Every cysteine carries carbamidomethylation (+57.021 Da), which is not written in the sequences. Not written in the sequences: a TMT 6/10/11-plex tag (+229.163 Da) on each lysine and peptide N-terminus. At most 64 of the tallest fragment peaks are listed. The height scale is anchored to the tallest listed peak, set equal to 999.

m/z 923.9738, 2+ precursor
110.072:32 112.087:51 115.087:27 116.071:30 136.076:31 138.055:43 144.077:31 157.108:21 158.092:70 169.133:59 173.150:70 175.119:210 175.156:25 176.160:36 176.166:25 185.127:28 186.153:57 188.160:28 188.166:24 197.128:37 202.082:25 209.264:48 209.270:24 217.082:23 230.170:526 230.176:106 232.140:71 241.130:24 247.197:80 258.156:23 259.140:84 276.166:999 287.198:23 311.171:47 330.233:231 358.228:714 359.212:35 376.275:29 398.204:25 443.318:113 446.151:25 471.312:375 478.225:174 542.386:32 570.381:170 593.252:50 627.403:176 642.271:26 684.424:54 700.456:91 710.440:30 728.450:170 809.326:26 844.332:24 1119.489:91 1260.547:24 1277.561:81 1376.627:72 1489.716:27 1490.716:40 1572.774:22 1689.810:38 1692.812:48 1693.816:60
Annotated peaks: y1 at 175.119; y2 at 276.166; y4 at 478.225; y5 at 593.252; y7 at 809.326; y10 at 1119.489; y12 at 1277.561; y13 at 1376.627; y14 at 1489.716; b1 at 358.228; b2 at 471.312; b3 at 570.381; b4 at 627.403; b5 at 728.450; y1-H2O at 157.108; y1-NH3 at 158.092; y2-H2O at 258.156; y2-NH3 at 259.140; b5-H2O at 710.440; a1 at 330.233; a2 at 443.318; a3 at 542.386; a5 at 700.456; int PV-CO at 169.133; int PV at 197.128; int NS at 202.082; int SE at 217.082; int PVN at 311.171; int PVNS at 398.204; int NSED at 446.151; int PVNSED at 642.271; Imm-R-NH3 at 112.087; tag ion at 230.170; y14 isotope at 1490.716
Possible identities:
1. QIVGTPVNSEDSDTR, 99%
Modifications: only the fixed ones; Molecular formula: C73[13C]4H128N21[15N]O30; Calculated monoisotopic mass: 1845.9271 Da; Mass error: +3.2 ppm; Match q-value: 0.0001; Neutral mass: 1845.933 Da

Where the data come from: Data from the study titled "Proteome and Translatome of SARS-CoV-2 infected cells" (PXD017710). Taxonomy: Homo sapiens. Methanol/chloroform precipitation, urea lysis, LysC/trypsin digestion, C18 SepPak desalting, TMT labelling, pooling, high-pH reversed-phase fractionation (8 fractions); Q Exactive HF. The sample: run type: fraction series; material: cells; fraction: 1. Peptides were generated by digestion with trypsin. Instrument used: Q Exactive HF. Fragmentation used: HCD.